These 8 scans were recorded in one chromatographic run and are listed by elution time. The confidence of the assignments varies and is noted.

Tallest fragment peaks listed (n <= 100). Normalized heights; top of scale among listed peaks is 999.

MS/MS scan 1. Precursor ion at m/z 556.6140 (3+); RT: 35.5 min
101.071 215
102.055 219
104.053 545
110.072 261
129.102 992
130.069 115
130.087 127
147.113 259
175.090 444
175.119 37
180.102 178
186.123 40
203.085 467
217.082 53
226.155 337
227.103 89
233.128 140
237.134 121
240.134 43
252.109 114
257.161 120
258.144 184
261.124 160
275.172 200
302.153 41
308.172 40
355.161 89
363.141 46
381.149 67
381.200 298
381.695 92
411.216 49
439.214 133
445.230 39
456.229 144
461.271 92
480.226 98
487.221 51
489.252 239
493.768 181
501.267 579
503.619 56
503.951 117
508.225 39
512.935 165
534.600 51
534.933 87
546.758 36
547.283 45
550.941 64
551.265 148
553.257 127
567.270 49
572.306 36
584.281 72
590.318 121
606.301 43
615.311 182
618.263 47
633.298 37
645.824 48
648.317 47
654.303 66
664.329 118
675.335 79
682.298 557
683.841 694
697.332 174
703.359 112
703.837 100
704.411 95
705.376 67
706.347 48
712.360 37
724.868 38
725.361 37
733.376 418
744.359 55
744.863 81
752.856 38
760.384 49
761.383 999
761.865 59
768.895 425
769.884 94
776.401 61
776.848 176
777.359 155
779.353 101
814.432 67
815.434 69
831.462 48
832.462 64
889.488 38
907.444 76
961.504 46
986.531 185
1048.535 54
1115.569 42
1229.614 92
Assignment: MAVHNEPKPYQEPK
Conf.: medium
Precursor neutral mass: 1666.820 Da
Fragment assignments: y1 147.113, y4 501.267, y5 664.329, y6 761.383, y6++ 381.200, y7 889.488, y8 986.531, y8++ 493.768, y9 1115.569, y10 1229.614, y10++ 615.311, y11++ 683.841, y11+++ 456.229, y12++ 733.376, y12+++ 489.252, y13++ 768.895, y13+++ 512.935, b2 203.085, b3 302.153, b4 439.214, b5 553.257, b6 682.298, b7 779.353, b8 907.444, b10++ 584.281, b11++ 648.317, y1-H2O 129.102, y1-NH3 130.087, y2-H2O 226.155, y6-NH3 744.359, y10-H2O++ 606.301, y11-NH3++ 675.335, y12-NH3++ 724.868, y13-NH3++ 760.384, b12-H2O++ 703.837, b13-NH3++ 752.856, a2 175.090, a4 411.216, a6 654.303, precursor-NH3+++ 550.941, EP internal 227.103, PY-CO internal 233.128, VH internal 237.134, HN internal 252.109, PY internal 261.124, AVH internal 308.172, QEP internal 355.161, HNE-H2O internal 363.141, HNE internal 381.149, imm Q 101.071, imm E 102.055, imm M 104.053, imm H 110.072

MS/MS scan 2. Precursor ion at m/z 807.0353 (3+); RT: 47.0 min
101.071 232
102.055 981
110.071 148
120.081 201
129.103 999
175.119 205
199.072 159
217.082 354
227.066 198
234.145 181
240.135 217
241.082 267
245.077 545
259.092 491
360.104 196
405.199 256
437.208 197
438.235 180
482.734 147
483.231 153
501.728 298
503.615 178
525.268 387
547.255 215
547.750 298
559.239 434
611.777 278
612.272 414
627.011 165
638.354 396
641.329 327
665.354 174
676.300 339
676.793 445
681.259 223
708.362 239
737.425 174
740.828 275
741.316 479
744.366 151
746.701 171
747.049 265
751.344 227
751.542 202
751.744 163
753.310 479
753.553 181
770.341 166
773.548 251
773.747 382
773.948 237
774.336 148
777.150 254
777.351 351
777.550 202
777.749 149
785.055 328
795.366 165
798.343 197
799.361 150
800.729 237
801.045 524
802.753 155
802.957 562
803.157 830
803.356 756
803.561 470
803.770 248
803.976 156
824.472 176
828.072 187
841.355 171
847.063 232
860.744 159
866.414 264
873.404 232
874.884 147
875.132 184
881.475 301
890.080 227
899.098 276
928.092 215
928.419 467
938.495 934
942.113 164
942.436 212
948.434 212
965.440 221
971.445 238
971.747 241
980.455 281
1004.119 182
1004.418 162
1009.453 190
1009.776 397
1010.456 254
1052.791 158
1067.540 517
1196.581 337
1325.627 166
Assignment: KQGQHQ(deam)QEEEEEGGSVLSGFSK
Conf.: very low
Runners-up: KQGQHQQ(deam)EEEEEGGSVLSGFSK (very low); KQGQ(deam)HQQEEEEEGGSVLSGFSK (very low); KQ(deam)GQHQQEEEEEGGSVLSGFSK (very low)
Precursor neutral mass: 2418.084 Da
Fragment assignments (first sequence): y2 234.145, y4 438.235, y5 525.268, y6 638.354, y7 737.425, y9 881.475, y10 938.495, y11 1067.540, y12 1196.581, y13 1325.627, b8 965.440, b8++ 483.231, b9++ 547.750, b10++ 612.272, b11++ 676.793, b12++ 741.316, b14++ 798.343, y1-H2O 129.103, b2-NH3 240.135, b2-H2O++ 120.081, b8-NH3 948.434, precursor-H2O+++ 801.045, imm Q 101.071, imm E 102.055, imm H 110.071

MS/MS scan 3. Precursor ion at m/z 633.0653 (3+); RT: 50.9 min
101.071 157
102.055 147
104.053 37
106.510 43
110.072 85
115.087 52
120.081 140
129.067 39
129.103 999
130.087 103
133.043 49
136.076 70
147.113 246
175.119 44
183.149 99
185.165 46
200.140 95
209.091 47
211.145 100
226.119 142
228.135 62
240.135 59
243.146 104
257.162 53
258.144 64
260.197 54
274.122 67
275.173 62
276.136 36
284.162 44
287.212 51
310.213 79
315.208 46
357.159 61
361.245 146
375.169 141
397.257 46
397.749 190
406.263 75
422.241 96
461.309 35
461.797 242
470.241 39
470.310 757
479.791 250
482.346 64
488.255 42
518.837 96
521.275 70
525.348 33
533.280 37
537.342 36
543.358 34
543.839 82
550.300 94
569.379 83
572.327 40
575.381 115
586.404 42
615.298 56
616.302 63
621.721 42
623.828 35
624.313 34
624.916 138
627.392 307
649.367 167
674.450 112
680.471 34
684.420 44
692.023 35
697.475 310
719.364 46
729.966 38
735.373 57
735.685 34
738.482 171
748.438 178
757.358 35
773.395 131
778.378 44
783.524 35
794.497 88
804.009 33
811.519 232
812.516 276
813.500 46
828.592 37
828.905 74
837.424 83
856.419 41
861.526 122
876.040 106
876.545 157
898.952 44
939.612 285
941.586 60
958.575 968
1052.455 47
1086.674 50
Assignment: unknown
Precursor neutral mass: 1896.174 Da

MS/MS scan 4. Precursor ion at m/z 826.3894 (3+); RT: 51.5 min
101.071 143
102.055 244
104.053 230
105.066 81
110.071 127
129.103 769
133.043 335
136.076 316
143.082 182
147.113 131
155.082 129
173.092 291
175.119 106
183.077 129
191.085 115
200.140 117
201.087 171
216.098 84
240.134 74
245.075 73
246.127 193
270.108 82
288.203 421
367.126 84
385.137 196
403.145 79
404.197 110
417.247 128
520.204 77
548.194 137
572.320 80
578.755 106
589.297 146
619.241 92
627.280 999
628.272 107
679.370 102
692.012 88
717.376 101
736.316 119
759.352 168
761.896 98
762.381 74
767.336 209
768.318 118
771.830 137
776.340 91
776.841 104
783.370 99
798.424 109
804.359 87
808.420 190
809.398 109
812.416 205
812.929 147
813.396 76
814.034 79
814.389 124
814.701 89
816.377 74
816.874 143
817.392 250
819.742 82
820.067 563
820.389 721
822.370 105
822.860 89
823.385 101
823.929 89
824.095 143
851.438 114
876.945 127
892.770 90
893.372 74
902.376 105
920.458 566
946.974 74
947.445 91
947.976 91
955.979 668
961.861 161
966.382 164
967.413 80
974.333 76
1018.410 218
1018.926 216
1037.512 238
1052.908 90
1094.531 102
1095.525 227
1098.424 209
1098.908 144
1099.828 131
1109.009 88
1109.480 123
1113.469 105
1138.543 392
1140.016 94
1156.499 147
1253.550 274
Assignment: EASDYASETAQKTKDYVGDAAQK selected as M+1
Conf.: high
Share of listed intensity explained: 37%
Precursor neutral mass: 2476.146 Da (M+1 peak)
Residues whose order the peaks leave open: E1-A2, S3-D4, A10-D15, Y16-V17, G18-D19, A20-Q22
Fragment assignments: y1 147.113, y4 417.247, y6 589.297, y8 851.438, y14++ 761.896, y15++ 812.416, y16++ 876.945, y17++ 920.458, y18++ 955.979, y19++ 1037.512, y21++ 1138.543, b2 201.087, b4 403.145, y1-H2O 129.103, y13-H2O++ 717.376, y18-H2O++ 946.974, b2-H2O 183.077, b3-H2O 270.108, b4-H2O 385.137, b5-H2O 548.194, b6-H2O 619.241, b15-H2O++ 804.359, a1 102.055, a2 173.092, precursor-NH3+++ 820.389, imm Q 101.071, imm Y 136.076

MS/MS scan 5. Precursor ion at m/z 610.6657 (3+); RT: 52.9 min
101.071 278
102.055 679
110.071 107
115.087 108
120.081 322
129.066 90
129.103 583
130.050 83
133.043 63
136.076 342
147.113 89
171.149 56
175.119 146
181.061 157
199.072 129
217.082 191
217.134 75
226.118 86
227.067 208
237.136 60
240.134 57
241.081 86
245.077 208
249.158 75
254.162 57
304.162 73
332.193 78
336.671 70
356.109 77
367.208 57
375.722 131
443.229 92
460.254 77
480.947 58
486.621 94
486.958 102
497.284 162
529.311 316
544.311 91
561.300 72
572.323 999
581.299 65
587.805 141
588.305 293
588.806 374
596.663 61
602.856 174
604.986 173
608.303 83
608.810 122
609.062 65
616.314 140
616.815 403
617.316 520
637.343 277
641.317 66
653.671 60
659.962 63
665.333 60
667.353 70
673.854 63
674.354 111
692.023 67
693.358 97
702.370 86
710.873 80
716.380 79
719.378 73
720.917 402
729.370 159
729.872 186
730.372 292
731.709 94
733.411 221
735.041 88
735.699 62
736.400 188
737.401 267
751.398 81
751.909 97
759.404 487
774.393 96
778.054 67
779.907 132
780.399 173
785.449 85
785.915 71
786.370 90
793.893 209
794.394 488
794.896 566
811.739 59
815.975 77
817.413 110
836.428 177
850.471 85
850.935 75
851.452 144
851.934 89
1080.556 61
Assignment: DEQPRPIPFPRPQPR
Conf.: high
Share of listed intensity explained: 34%
Precursor neutral mass: 1828.975 Da
Residues whose order the peaks leave open: P4-R5, P6-I7, P8-F9, P10-R11, P12-Q13
Fragment assignments: y1 175.119, y4 497.284, y6++ 375.722, y10++ 602.856, y12+++ 486.621, y13+++ 529.311, y14+++ 572.323, b2 245.077, b7 836.428, b9 1080.556, b11++ 667.353, b13++ 779.907, y2-H2O 254.162, y6-NH3 733.411, y6-NH3++ 367.208, y12-NH3++ 720.917, b2-H2O 227.067, b3-NH3 356.109, a2 217.082, precursor-NH3+++ 604.986, imm Q 101.071, imm E 102.055, imm F 120.081, y12+++ M+1 486.958

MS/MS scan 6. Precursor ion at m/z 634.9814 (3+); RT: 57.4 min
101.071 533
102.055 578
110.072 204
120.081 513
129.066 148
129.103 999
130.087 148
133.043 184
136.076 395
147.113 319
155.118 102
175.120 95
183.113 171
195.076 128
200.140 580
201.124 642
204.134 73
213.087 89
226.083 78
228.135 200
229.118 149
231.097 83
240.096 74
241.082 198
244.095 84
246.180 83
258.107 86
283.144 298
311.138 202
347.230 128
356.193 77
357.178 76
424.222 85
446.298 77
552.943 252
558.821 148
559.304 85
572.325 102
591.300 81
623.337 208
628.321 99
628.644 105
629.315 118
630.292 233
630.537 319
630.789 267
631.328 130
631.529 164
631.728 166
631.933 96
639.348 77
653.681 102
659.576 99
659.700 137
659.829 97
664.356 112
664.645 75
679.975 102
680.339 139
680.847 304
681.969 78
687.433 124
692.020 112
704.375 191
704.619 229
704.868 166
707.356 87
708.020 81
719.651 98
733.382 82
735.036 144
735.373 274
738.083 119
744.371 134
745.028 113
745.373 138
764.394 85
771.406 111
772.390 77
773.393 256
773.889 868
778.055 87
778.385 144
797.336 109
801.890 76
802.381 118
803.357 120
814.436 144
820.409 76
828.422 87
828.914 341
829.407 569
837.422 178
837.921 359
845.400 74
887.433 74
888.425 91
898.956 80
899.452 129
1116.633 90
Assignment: N(deam)LQGEN(deam)EGEDKGAIVTVK
Conf.: fairly high
Share of listed intensity explained: 38%
Precursor neutral mass: 1901.922 Da
Residues whose order the peaks leave open: N1-L2, G8-K11, G12-I14
Fragment assignments: y1 147.113, y2 246.180, y3 347.230, y4 446.298, y7 687.433, y11 1116.633, y11++ 558.821, y12++ 623.337, y13++ 680.847, y14++ 745.373, y15++ 773.889, y16++ 837.921, b2 229.118, b3 357.178, y1-H2O 129.103, y1-NH3 130.087, y16-H2O++ 828.914, y16-NH3++ 829.407, a2 201.124, precursor-NH3+++ 629.315, imm Q 101.071, imm E 102.055

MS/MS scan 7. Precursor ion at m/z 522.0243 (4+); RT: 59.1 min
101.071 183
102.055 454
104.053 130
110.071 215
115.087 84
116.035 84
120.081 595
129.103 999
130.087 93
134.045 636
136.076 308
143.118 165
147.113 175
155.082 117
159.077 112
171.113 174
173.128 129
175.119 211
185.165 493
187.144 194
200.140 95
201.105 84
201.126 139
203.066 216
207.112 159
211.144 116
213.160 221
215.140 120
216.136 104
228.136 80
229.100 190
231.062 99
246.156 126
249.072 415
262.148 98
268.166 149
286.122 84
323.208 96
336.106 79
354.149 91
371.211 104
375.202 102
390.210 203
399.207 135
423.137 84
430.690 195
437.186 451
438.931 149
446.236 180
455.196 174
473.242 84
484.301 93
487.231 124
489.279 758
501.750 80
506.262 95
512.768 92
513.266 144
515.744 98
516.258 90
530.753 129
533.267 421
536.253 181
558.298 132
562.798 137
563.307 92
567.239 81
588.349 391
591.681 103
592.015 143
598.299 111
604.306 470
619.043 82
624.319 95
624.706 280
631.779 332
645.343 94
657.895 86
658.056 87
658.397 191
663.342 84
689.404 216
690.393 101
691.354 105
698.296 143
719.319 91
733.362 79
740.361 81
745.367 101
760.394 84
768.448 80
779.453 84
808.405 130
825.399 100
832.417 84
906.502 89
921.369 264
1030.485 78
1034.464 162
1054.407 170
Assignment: LPADKAATLQDAEGVASAEAR selected as M+1
Conf.: fairly high
Share of listed intensity explained: 15%
Precursor neutral mass: 2084.068 Da (M+1 peak)
Residues whose order the peaks leave open: L1-P2, A3-D11, A12-E13
Fragment assignments: y1 175.119, y2 246.156, y3 375.202, y4 446.236, y5 533.267, y6 604.306, y8 760.394, b2 211.144, b11++ 562.798, b14++ 691.354, imm Q 101.071, imm E 102.055

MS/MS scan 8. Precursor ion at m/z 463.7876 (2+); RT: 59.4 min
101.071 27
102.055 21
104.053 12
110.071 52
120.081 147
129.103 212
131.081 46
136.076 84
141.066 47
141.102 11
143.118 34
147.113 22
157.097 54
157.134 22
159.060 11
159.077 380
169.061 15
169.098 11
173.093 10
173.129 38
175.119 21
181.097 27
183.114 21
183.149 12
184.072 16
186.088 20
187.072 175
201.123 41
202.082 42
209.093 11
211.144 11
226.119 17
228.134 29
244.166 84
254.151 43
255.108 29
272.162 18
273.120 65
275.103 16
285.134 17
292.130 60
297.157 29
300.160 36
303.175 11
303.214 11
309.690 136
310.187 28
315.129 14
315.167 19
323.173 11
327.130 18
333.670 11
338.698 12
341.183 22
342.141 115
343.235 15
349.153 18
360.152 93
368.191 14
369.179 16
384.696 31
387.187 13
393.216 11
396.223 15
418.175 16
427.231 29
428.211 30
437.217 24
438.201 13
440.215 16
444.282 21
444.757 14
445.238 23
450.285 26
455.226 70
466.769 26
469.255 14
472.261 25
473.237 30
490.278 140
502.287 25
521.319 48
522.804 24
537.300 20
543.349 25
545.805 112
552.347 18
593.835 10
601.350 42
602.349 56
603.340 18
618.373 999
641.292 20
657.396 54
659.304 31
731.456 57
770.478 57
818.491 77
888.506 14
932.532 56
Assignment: GVLNVTVPK
Conf.: fairly high
Share of listed intensity explained: 11%
Precursor neutral mass: 925.561 Da
Residues whose order the peaks leave open: G1-V2
Fragment assignments: y1 147.113, y2 244.166, y3 343.235, y4 444.282, y5 543.349, y6 657.396, y7 770.478, b2 157.097, a2 129.103

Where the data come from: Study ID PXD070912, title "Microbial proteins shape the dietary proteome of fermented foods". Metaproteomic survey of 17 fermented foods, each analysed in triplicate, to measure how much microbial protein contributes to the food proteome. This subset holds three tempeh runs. Experimental condition: material: tempeh; extract: SDS lysate, S-Trap tryptic peptides. Peptides were generated by digestion with trypsin. Setup: Orbitrap Exploris 480, HCD.